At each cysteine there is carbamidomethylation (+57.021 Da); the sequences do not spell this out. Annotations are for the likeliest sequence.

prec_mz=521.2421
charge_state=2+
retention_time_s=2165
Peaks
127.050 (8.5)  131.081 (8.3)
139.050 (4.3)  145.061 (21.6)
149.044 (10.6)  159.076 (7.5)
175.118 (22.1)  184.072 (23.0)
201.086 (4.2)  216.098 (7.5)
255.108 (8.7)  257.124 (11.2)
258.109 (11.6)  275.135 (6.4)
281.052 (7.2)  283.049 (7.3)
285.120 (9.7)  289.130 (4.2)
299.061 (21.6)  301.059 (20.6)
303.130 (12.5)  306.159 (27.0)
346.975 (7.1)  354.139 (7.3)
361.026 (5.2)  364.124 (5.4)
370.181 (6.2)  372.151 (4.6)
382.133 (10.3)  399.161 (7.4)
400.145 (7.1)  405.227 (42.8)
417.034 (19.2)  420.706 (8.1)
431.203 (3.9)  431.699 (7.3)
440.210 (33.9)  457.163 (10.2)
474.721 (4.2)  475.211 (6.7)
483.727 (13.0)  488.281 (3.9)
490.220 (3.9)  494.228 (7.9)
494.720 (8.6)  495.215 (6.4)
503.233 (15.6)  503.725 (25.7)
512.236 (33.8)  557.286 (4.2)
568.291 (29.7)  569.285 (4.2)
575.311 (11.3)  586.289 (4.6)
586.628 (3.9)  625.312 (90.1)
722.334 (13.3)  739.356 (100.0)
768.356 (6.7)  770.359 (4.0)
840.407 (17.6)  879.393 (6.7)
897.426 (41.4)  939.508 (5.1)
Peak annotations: y1 +R = 175.118 | y2 +M = 306.159 | y3 +V = 405.227 | y4 +Y = 568.291 | y5 +G = 625.312 | y6 +N = 739.356 | y6++ = 370.181 | y7 +T = 840.407 | y7++ = 420.706 | y8 +G = 897.426 | b2 +GS = 145.061 | b4 +GT = 303.130 | y2-NH3 = 289.130 | y6-NH3 = 722.334 | y8-H2O++ = 440.210 | y9-H2O++ = 483.727 | b2-H2O = 127.050 | b3-H2O = 184.072 | b4-H2O = 285.120 | b5-H2O = 399.161 | b5-NH3 = 400.145 | b6-NH3 = 457.163 | a4 = 275.135 | parent-H2O++ = 512.236 | int. GT-CO = 131.081 | int. GT = 159.076 | int. TN = 216.098
Call: GSGTNGYVMR
P(correct): 99%
Modified residues: none
Elemental formula: C42H68N14O15S
Theoretical neutral mass: 1040.4709 Da
Explained intensity: 66%
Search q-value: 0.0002
Taxon: Schizosaccharomyces pombe
Precursor neutral mass: 1040.470 Da

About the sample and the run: Source organism: Schizosaccharomyces pombe. Sample conditions: strain: h- cwf28-TAP::KanMX4; genotype: Cwf28 C-terminally TAP-tagged; material: tandem affinity purification eluate from cells; treatment: bait: Cwf28-TAP; medium: YE + 5S, 32 °C; extract: tandem affinity purification, tryptic digest. Proteolytic enzyme: trypsin. The measurements used LTQ Orbitrap Elite as the mass spectrometer and HCD for fragmentation.